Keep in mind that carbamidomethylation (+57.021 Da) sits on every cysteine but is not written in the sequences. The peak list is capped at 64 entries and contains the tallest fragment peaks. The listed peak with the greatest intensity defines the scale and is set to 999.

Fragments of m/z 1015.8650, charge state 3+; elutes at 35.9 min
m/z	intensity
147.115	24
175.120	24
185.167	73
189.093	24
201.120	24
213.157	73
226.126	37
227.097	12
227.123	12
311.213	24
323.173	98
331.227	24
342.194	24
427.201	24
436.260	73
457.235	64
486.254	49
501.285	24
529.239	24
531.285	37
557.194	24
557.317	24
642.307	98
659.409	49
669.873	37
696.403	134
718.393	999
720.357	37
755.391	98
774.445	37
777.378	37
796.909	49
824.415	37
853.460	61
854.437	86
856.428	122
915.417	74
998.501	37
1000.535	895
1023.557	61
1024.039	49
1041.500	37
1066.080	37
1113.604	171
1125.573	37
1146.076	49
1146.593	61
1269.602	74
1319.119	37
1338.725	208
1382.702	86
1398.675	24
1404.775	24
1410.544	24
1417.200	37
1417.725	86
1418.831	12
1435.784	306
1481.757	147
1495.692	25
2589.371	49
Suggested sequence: LVEDGQICPIKEVEPPQIPEDLNTAIK (prob. 0.99)
Modifications: only the fixed ones | Monoisotopic mass: 3044.5740 Da | Error: -0.3 ppm | Backbone bonds with an ion: 15 of 26 | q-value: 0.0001 | Species: Actinidia chinensis | Neutral mass: 3044.573 Da
What each peak is: {"y(1)": 147.115, "a(2)": 185.167, "b(2)": 213.157, "int(PPQ)": 323.173, "int(PPQI)": 436.260, "b(4)": 457.235, "int(KEVE)": 486.254, "y(10)++": 557.317, "b(6)": 642.307, "y(6)": 659.409, "y(12)++": 669.873, "y(13)++": 718.393, "b(7)": 755.391, "y(7)": 774.445, "b(14)-H2O++": 796.909, "b(15)++": 854.437, "b(8)": 915.417, "y(9)": 1000.535, "y(19)++": 1066.080, "y(10)": 1113.604, "b(10)": 1125.573, "y(12)": 1338.725, "b(12)": 1382.702, "y(25)++": 1417.200, "y(13)": 1435.784, "b(13)": 1481.757, "y(23)": 2589.371}

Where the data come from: The sample is from Actinidia chinensis. Sample conditions: material: extracellular vesicles from pollen; treatment: germinated pollen; medium: germination medium (10% sucrose, boric acid, calcium nitrate). Cleaved with trypsin. The peptides were measured on TripleTOF 6600.